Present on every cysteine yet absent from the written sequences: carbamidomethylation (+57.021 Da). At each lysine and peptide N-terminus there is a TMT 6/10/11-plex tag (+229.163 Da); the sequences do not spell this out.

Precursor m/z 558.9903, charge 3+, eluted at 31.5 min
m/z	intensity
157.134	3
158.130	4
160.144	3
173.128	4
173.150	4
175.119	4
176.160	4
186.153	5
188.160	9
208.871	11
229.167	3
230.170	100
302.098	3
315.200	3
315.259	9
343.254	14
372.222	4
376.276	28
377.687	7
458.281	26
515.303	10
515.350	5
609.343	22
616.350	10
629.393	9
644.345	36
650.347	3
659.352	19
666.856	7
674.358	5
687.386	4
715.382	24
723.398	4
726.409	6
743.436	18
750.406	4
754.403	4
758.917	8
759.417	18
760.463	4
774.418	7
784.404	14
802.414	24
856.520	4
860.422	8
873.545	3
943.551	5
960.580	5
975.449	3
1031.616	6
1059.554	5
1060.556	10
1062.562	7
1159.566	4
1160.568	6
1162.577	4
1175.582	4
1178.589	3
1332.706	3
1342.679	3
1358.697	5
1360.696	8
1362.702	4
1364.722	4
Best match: LDGEASINNRK - confident, 99%
Modified residues: only the fixed ones
Formula: C65[13C]8H125N19[15N]2O23
Theoretical neutral mass: 1673.9466 Da
Share of listed intensity explained: 66%
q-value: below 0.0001
Taxon: Homo sapiens
Precursor neutral mass: 1673.949 Da
Ion assignments: 376.276: y1, 760.463: y4, 873.545: y5, 960.580: y6, 1031.616: y7, 609.343: y9++, 1332.706: y10, 666.856: y10++, 343.254: b1, 458.281: b2, 515.303: b3, 644.345: b4, 715.382: b5, 802.414: b6, 650.347: b10++, 515.350: y2-NH3, 629.393: y3-NH3, 315.200: y3-NH3++, 743.436: y4-NH3, 372.222: y4-NH3++, 856.520: y5-NH3, 943.551: y6-NH3, 784.404: b6-H2O, 315.259: a1, 616.350: a4, 687.386: a5, 774.418: a6, 302.098: DGE internal, 230.170: tag ion

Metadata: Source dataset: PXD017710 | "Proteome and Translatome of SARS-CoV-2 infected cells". The sample was taken from Homo sapiens. Recorded for this sample: run type: fraction series; material: cells; fraction: 4. The protease here was trypsin. The fragmentation method was HCD, and the measurements were made on Q Exactive HF.